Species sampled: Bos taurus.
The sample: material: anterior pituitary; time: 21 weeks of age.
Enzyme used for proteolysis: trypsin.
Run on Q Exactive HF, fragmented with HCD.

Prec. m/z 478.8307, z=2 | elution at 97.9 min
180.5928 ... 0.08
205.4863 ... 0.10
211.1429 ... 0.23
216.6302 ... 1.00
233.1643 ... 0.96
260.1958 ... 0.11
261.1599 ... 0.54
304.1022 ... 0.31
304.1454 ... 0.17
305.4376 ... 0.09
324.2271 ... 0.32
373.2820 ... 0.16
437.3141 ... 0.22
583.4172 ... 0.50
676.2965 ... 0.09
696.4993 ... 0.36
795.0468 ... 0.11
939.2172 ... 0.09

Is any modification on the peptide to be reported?
No modifications to list.

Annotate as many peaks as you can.
ion	m/z
y(2)+	260.1958
y(3)+	373.2820
y(5)+	583.4172
y(6)+	696.4993
b(2)+	261.1599
a(2)+	233.1643
int LP	211.1429
int LPL	324.2271
int LPLI	437.3141

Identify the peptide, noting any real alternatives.
LFLPLILK [high, 99%]

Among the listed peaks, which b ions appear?
b2.